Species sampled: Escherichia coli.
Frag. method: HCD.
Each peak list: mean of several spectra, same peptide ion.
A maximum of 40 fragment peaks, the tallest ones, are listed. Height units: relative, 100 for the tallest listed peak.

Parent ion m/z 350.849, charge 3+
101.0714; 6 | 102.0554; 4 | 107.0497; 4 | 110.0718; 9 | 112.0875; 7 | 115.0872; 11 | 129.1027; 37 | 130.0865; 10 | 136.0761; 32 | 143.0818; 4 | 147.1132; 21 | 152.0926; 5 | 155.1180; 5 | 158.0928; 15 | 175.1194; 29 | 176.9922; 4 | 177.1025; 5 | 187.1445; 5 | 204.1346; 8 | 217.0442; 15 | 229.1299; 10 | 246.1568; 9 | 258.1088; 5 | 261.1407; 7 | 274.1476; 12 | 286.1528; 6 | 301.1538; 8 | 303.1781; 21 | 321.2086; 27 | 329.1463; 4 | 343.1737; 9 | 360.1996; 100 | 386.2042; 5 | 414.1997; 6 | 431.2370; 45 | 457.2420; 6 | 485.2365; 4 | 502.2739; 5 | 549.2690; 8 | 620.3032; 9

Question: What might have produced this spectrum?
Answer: {"YKEGAAAGGAR": "98%"}

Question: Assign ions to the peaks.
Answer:
| m/z | ion |
|---|---|
| 102.0554 | immonium E |
| 112.0875 | immonium R-NH3 |
| 115.0872 | int(AA-CO) |
| 136.0761 | immonium Y |
| 143.0818 | int(AA) |
| 152.0926 | y3++ |
| 158.0928 | y1-NH3+ |
| 175.1194 | y1+ |
| 229.1299 | y2-NH3+ |
| 246.1568 | y2+ |
| 258.1088 | int(EGA) |
| 286.1528 | y3-NH3+ |
| 303.1781 | y3+ |
| 329.1463 | int(EGAA) |
| 343.1737 | y4-NH3+ |
| 360.1996 | y4+ |
| 386.2042 | int(KEGA) |
| 431.2370 | y5+ |
| 502.2739 | y6+ |
| 549.2690 | b5+ |
| 620.3032 | b6+ |

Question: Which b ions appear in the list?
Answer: b5 and b6.